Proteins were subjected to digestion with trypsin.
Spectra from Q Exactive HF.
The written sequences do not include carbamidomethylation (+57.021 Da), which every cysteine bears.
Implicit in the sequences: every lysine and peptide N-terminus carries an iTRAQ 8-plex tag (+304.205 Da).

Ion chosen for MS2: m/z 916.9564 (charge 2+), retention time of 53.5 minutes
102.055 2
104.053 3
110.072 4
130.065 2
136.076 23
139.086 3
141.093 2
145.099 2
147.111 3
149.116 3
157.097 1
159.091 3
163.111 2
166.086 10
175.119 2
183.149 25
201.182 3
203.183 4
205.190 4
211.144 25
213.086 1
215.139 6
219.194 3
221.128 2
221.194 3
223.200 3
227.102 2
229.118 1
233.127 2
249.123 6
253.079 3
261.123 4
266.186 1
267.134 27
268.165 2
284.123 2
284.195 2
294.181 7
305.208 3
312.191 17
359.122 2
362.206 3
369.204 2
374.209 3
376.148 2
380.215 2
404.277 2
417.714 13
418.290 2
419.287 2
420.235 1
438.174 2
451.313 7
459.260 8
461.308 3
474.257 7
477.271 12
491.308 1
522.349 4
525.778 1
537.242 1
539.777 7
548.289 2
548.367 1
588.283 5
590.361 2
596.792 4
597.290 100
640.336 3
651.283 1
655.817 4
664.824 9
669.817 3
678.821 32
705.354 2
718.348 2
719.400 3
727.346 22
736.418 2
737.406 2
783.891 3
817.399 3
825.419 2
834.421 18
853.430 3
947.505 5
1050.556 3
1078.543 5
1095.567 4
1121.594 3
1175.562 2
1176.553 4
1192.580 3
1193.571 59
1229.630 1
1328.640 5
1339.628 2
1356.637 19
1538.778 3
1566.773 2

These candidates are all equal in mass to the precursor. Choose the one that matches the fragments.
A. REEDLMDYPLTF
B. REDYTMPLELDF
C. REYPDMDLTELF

The peptide is REEDLMDYPLTF (A). How many b and y ions does each candidate match? 19 for A, 4 for B and 4 for C.

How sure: secure
Assignments: 102.055 -> imm(E); 104.053 -> imm(M); 136.076 -> imm(Y); 166.086 -> y1; 183.149 -> int(PL-CO); 211.144 -> int(PL); 215.139 -> int(LT); 229.118 -> int(DL); 233.127 -> int(YP-CO); 249.123 -> y2-H2O; 261.123 -> int(YP); 267.134 -> y2; 294.181 -> int(PLT-H2O); 312.191 -> int(PLT); 362.206 -> y3-H2O; 374.209 -> int(YPL); 376.148 -> int(DYP); 380.215 -> y3; 459.260 -> y4-H2O; 461.308 -> b1; 477.271 -> y4; 539.777 -> b6++; 588.283 -> b7-H2O++; 590.361 -> b2; 597.290 -> b7++; 640.336 -> y5; 669.817 -> b8-H2O++; 678.821 -> b8++; 718.348 -> b9-H2O++; 719.400 -> b3; 727.346 -> b9++; 783.891 -> b10++; 817.399 -> b4-NH3; 825.419 -> b11-H2O++; 834.421 -> b4; 947.505 -> b5; 1050.556 -> a6; 1078.543 -> b6; 1175.562 -> b7-H2O; 1176.553 -> b7-NH3; 1193.571 -> b7; 1328.640 -> a8; 1339.628 -> b8-NH3; 1356.637 -> b8; 1538.778 -> a10; 1566.773 -> b10